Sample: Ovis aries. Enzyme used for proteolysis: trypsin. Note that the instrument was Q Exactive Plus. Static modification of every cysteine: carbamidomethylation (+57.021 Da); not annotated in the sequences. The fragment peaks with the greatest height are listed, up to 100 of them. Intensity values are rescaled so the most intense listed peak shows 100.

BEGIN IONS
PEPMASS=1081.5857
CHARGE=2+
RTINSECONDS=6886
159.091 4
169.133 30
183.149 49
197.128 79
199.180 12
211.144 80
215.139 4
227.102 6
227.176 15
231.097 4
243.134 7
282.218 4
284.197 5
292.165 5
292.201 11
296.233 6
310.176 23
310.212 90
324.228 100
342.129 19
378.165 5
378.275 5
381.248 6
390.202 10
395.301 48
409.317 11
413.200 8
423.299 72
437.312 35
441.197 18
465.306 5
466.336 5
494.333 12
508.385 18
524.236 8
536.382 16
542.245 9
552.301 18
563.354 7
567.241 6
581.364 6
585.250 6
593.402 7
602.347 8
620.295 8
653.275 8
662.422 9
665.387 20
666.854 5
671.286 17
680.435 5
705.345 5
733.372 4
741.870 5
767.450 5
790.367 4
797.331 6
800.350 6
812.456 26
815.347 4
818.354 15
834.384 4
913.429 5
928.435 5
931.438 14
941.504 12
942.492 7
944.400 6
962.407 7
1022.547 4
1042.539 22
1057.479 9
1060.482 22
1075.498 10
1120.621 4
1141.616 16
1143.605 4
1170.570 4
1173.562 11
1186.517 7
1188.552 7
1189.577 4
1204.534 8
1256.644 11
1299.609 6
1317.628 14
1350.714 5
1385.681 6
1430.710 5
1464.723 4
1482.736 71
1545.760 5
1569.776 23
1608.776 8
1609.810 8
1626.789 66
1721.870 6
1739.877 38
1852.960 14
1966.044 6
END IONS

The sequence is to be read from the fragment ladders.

Precursor: m/z 1081.5857; charge: 2+; neutral mass: 2161.157 Da.

The y series goes from the C-terminus, and its starting value is water plus a proton (19.018):
y2 310.176: +291.158 = a gap that fits K + Y (order open)
y4 552.301: +242.125 = a gap that fits E + L/I, or K + N (order open)
y5 665.387: +113.086 = L/I
y6 812.456: +147.069 = F
y7 941.504: +129.048 = E
y8 1042.539: +101.035 = T
y9 1141.616: +99.077 = V
y10 1256.644: +115.028 = D
y11 1385.681: +129.037 = E
y12 1482.736: +97.055 = P
y13 1569.776: +87.040 = S
y14 1626.789: +57.013 = G
y(n) 1966.044: +339.255 = a stretch of undetermined residues
Subtract the last y ion from the whole peptide (MH+): 196.12 = a gap that fits P + V (order open)

Reading the b ions from the N-terminus, with a proton (1.007) as the start:
b2 197.128: +196.121 = a gap that fits P + V (order open)
b3 310.212: +113.084 = L/I
b4 423.299: +113.087 = L/I
b5 536.382: +113.083 = L/I
b6 593.402: +57.020 = G
b7 680.435: +87.033 = S
b(n) 1120.621: +440.186 = a stretch of undetermined residues
b(n) 1350.714: +230.093 = a gap that fits E + T, or M + V (order open)

Sequence with mass gaps: [196.121 Da]LLLGSPEDVTEFL[242.125 Da][291.158 Da]. Any L could be I.

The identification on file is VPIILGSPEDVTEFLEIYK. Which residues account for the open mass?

Gap 196.121 -> VP (196.121)
Gap 242.125 -> EI (242.127)
Gap 291.158 -> YK (291.158)
Calculated mass 2161.156 Da; observed 2161.157 Da.

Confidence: 0.99
What each peak is: {"a2": 169.133, "internal-PI-CO": 183.149, "b2": 197.128, "internal-II-CO": 199.180, "internal-PI": 211.144, "internal-LE-CO": 215.139, "internal-PE": 227.102, "internal-II": 227.176, "internal-TE": 231.097, "internal-LE": 243.134, "a3": 282.218, "internal-ILG": 284.197, "y2-H2O": 292.165, "b3-H2O": 292.201, "y2": 310.176, "b3": 310.212, "internal-PII": 324.228, "internal-PED": 342.129, "internal-TEF": 378.165, "internal-EFL": 390.202, "a4": 395.301, "b4": 423.299, "internal-PIIL": 437.312, "internal-PEDV": 441.197, "internal-PIILG": 494.333, "a5": 508.385, "b5": 536.382, "internal-PEDVT": 542.245, "y4": 552.301, "internal-PIILGS": 581.364, "b6": 593.402, "b7-H2O": 662.422, "y5": 665.387, "internal-PEDVTE": 671.286, "b7": 680.435, "y12 2+": 741.870, "y6": 812.456, "y7": 941.504, "y8": 1042.539, "b11": 1120.621, "y9": 1141.616, "y10": 1256.644, "b13": 1350.714, "y11": 1385.681, "y12-H2O": 1464.723, "y12": 1482.736, "y13": 1569.776, "y14-H2O": 1608.776, "y14": 1626.789, "y17": 1966.044}